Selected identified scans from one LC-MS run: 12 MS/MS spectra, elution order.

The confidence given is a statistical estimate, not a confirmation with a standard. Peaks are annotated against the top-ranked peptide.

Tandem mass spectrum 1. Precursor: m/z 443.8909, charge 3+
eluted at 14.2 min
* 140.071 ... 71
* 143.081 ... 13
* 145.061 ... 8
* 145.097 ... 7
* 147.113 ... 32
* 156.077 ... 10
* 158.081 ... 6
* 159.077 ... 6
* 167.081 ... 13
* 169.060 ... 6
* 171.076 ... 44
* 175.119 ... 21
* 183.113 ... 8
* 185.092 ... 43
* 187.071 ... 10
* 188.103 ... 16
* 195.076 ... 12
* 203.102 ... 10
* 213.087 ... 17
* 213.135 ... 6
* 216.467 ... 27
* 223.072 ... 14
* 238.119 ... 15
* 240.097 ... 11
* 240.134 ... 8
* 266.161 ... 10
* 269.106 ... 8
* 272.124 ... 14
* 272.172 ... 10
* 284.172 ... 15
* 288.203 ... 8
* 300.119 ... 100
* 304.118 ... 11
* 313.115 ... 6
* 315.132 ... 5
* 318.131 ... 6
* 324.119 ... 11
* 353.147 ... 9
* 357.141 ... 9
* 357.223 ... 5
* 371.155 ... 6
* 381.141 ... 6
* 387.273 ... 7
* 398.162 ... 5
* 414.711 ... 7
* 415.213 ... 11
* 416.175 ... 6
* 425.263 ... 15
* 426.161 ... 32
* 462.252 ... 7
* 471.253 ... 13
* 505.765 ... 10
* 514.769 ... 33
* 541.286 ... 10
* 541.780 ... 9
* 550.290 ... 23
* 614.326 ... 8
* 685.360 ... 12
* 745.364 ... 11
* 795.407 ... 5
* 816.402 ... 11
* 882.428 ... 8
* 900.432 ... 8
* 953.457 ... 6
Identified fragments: y1 at 147.11, y2 at 284.17, y3 at 415.21, y6++ at 414.71, y7++ at 471.25, y8++ at 514.77, y9++ at 550.29, y2-H2O at 266.16, y7-H2O++ at 462.25, y8-H2O++ at 505.77, y9-H2O++ at 541.29, b2-H2O at 213.09, b4-H2O at 371.16, a2 at 203.10, int SLR at 357.22
Candidate sequences: {"ETASLRQEMHK": "99%"}
Modifications: none
Precursor mass error: +0.1 ppm
Matched intensity: 22%
From protein: Apolipoprotein A-I (APOA1, P15497)
Residues: 101-111
Order taken from the database: E1-T2, R6-E8

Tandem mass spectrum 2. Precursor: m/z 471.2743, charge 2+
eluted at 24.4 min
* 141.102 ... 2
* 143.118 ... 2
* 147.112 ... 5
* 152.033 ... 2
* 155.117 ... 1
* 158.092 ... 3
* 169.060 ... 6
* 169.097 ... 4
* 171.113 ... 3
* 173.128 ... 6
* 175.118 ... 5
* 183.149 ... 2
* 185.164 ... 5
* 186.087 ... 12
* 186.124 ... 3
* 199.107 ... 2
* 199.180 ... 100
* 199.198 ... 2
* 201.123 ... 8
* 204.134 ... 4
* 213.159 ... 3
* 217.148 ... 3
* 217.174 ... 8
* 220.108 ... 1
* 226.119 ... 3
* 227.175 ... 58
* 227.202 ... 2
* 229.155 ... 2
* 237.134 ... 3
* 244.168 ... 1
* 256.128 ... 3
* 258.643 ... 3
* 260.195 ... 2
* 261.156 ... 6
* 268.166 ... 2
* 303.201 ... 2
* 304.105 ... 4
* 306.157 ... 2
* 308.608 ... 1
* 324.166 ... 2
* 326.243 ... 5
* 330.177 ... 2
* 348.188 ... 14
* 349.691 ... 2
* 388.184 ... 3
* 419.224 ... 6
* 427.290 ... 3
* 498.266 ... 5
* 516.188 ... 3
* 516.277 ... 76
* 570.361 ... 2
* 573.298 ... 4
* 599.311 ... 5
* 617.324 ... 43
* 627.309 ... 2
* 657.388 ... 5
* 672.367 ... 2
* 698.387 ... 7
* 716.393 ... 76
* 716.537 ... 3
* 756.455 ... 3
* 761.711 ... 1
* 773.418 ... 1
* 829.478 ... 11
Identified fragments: y1 at 147.11, y2 at 204.13, y3 at 303.20, y6 at 570.36, y7 at 657.39, y8 at 756.46, b2 at 186.09, y2-H2O at 186.12, b2-NH3 at 169.06, a2 at 158.09
Candidate sequences: {"GQVSVPAVGK": "90%"}
Modifications: none
Precursor mass error: -0.1 ppm
Matched intensity: 8%
From protein: Treacle ribosome biosis factor 1 (TCOF1, E1BHU1)
Residues: 777-786
Order taken from the database: G1-Q2, V5-A7

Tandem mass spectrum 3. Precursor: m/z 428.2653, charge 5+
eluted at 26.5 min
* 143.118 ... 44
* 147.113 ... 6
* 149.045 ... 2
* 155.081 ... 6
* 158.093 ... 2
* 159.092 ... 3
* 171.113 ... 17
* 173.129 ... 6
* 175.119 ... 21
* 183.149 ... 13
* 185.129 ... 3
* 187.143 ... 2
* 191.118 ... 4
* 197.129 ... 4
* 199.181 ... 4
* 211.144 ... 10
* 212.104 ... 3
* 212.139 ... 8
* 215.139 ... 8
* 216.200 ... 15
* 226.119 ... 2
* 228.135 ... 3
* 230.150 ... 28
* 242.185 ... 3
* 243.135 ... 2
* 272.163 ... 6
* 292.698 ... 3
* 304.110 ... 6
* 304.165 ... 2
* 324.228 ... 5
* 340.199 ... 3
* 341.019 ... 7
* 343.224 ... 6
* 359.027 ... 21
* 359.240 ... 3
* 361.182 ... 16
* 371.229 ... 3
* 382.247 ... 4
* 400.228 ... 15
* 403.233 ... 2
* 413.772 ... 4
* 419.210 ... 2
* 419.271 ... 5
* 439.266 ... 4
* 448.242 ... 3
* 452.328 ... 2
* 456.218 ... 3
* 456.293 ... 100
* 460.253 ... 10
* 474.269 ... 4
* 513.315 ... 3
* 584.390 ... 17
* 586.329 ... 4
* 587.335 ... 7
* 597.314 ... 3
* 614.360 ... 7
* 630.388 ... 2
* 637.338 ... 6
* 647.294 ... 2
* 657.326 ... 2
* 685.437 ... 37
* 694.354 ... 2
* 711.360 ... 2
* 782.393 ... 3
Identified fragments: y1 at 175.12, y2 at 304.17, y3 at 361.18, y4 at 460.25, y5 at 597.31, y6 at 711.36, y7 at 782.39, y8++ at 448.24, b4 at 452.33, y1-NH3 at 158.09
Candidate sequences: {"KPILKPNKPLILANHVGER": "90%"}
Modifications: none
Precursor mass error: +0.3 ppm
Matched intensity: 12%
From protein: Coiled-coil-helix-coiled-coil-helix domain containing 1 (CHCHD1, Q2HJE8)
Residues: 18-36
Order taken from the database: K1-L4, K5-I11

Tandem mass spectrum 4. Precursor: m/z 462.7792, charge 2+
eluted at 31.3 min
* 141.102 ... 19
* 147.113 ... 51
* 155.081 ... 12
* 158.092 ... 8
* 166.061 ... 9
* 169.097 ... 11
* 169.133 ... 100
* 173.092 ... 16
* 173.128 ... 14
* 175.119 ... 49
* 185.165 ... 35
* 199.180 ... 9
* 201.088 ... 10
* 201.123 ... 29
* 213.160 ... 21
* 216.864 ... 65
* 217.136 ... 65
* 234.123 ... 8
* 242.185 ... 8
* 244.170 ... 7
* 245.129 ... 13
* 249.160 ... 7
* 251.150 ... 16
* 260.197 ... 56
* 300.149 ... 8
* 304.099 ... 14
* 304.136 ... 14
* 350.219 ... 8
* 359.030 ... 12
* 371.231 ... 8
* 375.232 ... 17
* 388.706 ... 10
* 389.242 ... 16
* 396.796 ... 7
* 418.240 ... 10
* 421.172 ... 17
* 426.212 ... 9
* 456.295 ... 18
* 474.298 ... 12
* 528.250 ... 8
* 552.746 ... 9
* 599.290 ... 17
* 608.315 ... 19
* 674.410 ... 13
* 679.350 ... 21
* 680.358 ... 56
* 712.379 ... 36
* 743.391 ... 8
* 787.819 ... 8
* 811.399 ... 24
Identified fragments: y1 at 147.11, y2 at 260.20, y6 at 674.41, b2 at 251.15, b3 at 350.22, y2-H2O at 242.19
Candidate sequences: {"IHVTVDLK": "95%"}
Modifications: none
Precursor mass error: -0.2 ppm
Matched intensity: 15%
From protein: GDP-mannose 4,6 dehydratase (GMDS, A0AAA9TUZ6)
Residues: 315-322
Order taken from the database: I1-H2, T4-D6

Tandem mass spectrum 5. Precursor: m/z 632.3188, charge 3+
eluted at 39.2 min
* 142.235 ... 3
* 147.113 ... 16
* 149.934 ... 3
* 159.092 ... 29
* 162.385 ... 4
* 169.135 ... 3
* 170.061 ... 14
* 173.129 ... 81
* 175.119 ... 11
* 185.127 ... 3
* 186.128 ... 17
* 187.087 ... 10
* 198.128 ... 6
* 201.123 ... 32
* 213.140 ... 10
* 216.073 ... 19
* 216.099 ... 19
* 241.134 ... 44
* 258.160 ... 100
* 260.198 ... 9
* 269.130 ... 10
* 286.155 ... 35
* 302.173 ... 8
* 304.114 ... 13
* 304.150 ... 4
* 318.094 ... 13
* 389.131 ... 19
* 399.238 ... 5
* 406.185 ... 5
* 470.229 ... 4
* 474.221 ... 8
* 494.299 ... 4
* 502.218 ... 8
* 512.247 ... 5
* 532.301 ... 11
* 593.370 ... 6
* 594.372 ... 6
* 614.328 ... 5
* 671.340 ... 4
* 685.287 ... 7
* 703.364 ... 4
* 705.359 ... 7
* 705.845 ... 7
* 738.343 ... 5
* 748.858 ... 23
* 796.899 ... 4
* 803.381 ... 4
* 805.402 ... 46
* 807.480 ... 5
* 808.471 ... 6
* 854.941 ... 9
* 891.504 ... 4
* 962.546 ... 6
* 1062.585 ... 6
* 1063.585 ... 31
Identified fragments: y1 at 175.12, y4 at 512.25, y6 at 738.34, y14++ at 748.86, y15++ at 805.40, y16++ at 854.94, b2 at 286.16, b3 at 399.24, a2 at 258.16, W immonium at 159.09
Candidate sequences: {"WVLSGSNGVTRPEYSSR": "90%"}
Modifications: none
Precursor mass error: +0.7 ppm
Matched intensity: 34%
From protein: Thy-1 membrane glycoprotein (THY1, F6QMY2)
Residues: 104-120
Order taken from the database: S4-R11, P12-E13, Y14-S16

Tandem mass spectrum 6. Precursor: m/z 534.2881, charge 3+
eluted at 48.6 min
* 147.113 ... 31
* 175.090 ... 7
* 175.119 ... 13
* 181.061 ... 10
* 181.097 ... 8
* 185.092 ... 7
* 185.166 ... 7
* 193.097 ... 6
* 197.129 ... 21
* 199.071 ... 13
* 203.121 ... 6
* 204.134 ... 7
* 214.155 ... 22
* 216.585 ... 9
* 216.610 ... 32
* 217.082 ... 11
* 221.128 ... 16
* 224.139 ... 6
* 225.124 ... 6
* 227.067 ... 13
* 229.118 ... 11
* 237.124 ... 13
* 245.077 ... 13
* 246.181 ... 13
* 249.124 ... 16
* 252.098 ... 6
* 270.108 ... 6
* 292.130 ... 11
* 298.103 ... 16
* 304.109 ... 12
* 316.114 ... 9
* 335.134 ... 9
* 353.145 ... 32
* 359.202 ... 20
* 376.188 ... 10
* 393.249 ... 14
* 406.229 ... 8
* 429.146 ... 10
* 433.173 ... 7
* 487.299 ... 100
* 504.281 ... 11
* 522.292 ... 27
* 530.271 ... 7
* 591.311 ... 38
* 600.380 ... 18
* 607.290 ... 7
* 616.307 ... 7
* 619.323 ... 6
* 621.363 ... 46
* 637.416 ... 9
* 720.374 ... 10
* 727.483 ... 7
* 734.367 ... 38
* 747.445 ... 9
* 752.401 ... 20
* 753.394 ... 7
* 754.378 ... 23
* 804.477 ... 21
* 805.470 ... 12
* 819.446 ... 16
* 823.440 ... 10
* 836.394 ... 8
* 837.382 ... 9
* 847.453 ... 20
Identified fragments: y1 at 147.11, y4 at 487.30, y5 at 600.38, y6 at 747.45, y7 at 804.48, b2-H2O at 224.14, b2-NH3 at 225.12, b5-H2O at 616.31, b7-H2O at 836.39, b7-NH3 at 837.38, a2 at 214.16
Candidate sequences: {"QIYQTYGFLPSRK": "90%"}
Modifications: none
Precursor mass error: +1.0 ppm
Matched intensity: 24%
From protein: Heat shock 70 kDa protein 13 (HSPA13, Q2TBX4)
Residues: 270-282
Order taken from the database: Q1-Y6, P10-R12
Probable second peptide in the scan: EDAMVEFVK, 2+, precursor 534.26. Ions: b2 at 245.08, y2 at 246.18, b3 at 316.11, y3 at 393.25, y4 at 522.29, y5 at 621.36, y6 at 752.40, y7 at 823.44

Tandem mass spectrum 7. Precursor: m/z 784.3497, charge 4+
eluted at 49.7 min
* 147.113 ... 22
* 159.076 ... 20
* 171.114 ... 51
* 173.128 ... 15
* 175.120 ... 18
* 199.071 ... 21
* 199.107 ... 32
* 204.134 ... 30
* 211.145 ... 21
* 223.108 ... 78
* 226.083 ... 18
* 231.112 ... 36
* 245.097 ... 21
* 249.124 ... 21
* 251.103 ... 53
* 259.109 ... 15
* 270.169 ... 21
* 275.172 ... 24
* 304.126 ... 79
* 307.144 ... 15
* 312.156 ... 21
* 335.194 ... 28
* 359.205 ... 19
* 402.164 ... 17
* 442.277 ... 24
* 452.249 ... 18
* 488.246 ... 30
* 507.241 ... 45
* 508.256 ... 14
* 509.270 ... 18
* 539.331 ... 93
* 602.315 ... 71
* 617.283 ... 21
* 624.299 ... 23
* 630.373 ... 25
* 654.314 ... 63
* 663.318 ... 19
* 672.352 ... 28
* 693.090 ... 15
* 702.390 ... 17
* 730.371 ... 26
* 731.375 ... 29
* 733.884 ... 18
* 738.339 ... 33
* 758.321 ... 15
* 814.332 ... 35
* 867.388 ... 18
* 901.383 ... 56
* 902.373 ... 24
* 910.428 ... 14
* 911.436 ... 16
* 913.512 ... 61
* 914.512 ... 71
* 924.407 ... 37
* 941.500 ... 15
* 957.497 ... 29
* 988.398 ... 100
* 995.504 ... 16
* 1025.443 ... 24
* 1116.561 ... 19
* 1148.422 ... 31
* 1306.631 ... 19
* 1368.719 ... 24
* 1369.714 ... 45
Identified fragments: y1 at 147.11, y3 at 335.19, y5 at 507.24, y6 at 654.31, y7 at 814.33, y8 at 901.38, y9 at 988.40, y10 at 1148.42, b2 at 211.15
Candidate sequences: {"LPM(ox)PNLKDELHHSGWNTC(cam)SSC(cam)FGDSTK": "90%"}
Modifications: oxidation on M3, carbamidomethylation on C18 and carbamidomethylation on C21
Precursor mass error: +0.2 ppm
Matched intensity: 20%
From protein: Methanethiol oxidase (SELENBP1, Q2KJ32)
Residues: 63-89
Order taken from the database: L1-P2, M3-T17, G23-D24, S25-T26

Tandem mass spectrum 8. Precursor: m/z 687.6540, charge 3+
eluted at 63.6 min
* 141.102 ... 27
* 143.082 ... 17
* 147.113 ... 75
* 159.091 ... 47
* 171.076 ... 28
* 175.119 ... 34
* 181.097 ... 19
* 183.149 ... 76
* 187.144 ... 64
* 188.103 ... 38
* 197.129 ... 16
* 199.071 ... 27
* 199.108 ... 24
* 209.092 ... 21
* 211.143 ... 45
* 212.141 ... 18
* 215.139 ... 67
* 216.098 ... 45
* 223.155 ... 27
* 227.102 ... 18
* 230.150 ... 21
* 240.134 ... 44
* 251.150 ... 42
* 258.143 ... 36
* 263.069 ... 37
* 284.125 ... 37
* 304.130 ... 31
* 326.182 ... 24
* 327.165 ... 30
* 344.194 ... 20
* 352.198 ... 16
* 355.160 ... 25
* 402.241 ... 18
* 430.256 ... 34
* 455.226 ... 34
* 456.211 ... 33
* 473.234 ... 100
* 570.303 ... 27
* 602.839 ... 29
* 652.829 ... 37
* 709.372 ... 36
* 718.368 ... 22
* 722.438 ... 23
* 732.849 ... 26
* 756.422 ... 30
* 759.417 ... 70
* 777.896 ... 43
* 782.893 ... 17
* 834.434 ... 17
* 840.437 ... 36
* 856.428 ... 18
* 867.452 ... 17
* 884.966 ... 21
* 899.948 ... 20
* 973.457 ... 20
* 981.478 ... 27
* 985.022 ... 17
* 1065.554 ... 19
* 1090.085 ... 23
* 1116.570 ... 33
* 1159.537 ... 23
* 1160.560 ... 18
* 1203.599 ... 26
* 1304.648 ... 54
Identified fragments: y1 at 175.12, y12++ at 718.37, y13++ at 782.89, y14++ at 856.43, y15++ at 899.95, b2 at 263.07, y12-H2O++ at 709.37, b2-CH4SO at 199.07
Candidate sequences: {"M(ox)DSFEFQVTDGRNPVFR": "90%"}
Modifications: oxidation on M1
Precursor mass error: -1.0 ppm
Matched intensity: 10%
From protein: FRAS1-related extracellular matrix protein 2 (FREM2, F1MFH3)
Residues: 1504-1520
Order taken from the database: M1-D2, F6-F16

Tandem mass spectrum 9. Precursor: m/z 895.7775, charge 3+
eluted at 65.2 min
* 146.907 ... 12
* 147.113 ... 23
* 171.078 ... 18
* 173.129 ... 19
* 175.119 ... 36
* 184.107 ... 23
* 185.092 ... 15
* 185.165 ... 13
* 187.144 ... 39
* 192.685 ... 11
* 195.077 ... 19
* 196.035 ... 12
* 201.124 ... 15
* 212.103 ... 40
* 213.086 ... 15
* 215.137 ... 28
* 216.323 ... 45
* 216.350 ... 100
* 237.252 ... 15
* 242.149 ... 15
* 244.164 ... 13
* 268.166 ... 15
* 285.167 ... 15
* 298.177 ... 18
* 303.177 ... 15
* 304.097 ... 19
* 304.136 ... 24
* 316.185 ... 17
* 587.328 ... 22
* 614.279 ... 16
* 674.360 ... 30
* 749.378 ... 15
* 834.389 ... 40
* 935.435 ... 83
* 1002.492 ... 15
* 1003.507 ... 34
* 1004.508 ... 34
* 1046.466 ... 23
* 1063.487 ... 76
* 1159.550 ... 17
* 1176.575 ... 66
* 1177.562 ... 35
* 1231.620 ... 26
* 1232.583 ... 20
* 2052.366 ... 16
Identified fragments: y1 at 175.12, y2 at 303.18, y5 at 587.33, y6 at 674.36, y7 at 834.39, y8 at 935.44, y9 at 1063.49, y10 at 1176.58, b2 at 212.10, y2-H2O at 285.17, y9-NH3 at 1046.47, y10-NH3 at 1159.55, b2-NH3 at 195.08, b12-H2O at 1177.56, a2 at 184.11, int SI-CO at 173.13, int SI at 201.12, int IQ at 242.15
Candidate sequences: {"NPGGSGPPLRDFNSIIQTC(cam)SGNIQR": "90%"}
Modifications: carbamidomethylation on C19
Precursor mass error: +0.7 ppm
Matched intensity: 49%
From protein: Syntaxin-12 (STX12, A7MAZ2)
Residues: 11-35
Order taken from the database: N1-P2, G3-I15, G21-I23

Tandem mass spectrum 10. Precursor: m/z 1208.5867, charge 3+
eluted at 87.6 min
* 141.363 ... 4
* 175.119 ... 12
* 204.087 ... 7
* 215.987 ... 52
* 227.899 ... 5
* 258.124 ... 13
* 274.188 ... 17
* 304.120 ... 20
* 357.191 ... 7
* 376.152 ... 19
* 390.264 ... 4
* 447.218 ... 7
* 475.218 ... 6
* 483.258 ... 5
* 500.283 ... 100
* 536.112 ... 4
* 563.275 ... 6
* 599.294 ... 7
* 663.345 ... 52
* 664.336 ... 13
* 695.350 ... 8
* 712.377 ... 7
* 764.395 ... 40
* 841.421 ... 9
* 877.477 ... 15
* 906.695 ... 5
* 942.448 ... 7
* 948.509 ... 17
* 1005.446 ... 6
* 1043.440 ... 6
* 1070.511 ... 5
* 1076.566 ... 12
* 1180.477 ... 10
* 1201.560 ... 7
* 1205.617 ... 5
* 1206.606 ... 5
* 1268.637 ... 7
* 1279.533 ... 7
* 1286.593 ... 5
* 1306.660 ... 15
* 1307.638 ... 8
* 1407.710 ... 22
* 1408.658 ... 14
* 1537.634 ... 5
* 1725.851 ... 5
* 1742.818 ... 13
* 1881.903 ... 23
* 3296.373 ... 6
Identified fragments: y1 at 175.12, y2 at 274.19, y4 at 500.28, y5 at 663.35, y6 at 764.40, y7 at 877.48, y8 at 948.51, y9 at 1076.57, y10 at 1205.62, y11 at 1306.66, y12 at 1407.71, y16 at 1881.90, b2 at 258.12, b3 at 357.19, b5 at 599.29, b6 at 712.38, b7 at 841.42, b9 at 1070.51, b16 at 1742.82, y4-NH3 at 483.26, b6-NH3 at 695.35, int PYD at 376.15, int PYDV at 475.22
Candidate sequences: {"AWVNQLETQTGEASNLPYDVTTEQALTYPEVR": "99%"}
Modifications: none
Precursor mass error: -1.2 ppm
Matched intensity: 66%
From protein: IQ motif containing GTPase activating protein 2 (IQGAP2, A0AAA9TLU6)
Residues: 1014-1045
Order taken from the database: A1-W2, N4-Q5, T8-Q9, T10-L16, P17-V20, P29-E30

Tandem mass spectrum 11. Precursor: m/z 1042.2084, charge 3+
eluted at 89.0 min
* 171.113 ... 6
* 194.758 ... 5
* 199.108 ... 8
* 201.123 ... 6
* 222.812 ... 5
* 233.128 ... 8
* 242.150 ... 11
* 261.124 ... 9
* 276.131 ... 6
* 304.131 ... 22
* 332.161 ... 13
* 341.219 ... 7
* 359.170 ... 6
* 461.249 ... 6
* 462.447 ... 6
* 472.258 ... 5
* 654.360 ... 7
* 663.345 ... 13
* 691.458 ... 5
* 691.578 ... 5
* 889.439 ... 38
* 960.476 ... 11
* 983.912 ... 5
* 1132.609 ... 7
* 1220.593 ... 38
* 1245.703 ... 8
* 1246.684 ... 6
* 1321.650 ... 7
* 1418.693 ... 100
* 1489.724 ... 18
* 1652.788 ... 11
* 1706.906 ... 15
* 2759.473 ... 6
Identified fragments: y5 at 663.35, y7 at 889.44, y8 at 960.48, y10 at 1220.59, y11 at 1321.65, y12 at 1418.69, y13 at 1489.72, y14 at 1652.79, b2 at 276.13, b4 at 461.25, b10 at 1132.61, b11 at 1245.70, b15 at 1706.91, int PT-CO at 171.11, int PT at 199.11, int TV at 201.12, int PY-CO at 233.13, int IQ at 242.15, int PY at 261.12, int YAP at 332.16, int VIQ at 341.22, int PFN at 359.17
Candidate sequences: {"FQGKPFNLTVIQVYAPTPYAPEPEVYR": "90%"}
Modifications: none
Precursor mass error: -1.1 ppm
Matched intensity: 82%
Order taken from the database: F1-Q2, G3-K4, P5-V10, Q12-V13, P18-Y19, P21-E22, P23-R27

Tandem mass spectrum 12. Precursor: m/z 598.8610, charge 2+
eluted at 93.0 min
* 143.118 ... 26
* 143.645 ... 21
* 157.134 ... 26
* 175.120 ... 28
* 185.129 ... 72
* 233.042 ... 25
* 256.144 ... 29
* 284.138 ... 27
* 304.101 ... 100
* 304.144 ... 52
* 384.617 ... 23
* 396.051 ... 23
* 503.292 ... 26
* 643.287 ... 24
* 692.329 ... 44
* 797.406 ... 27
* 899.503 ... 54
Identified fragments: y1 at 175.12, y4 at 503.29, y7 at 899.50, b2 at 185.13, a2 at 157.13
Candidate sequences: {"ALLPWLLSQR": "90%"}
Modifications: none
Precursor mass error: -0.2 ppm
Matched intensity: 33%
From protein: tRNA (uracil-5-)-methyltransferase homolog A (TRMT2A, E1BMX2)
Residues: 236-245
Order taken from the database: A1-L2, P4-L6, L7-Q9

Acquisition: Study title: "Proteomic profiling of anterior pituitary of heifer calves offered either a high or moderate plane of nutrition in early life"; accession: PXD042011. In terms of species, the sample is from Bos taurus. Sample details: material: anterior pituitary; time: 21 weeks of age. Digestion: trypsin. The instrument was Q Exactive HF, and the fragmentation method was HCD.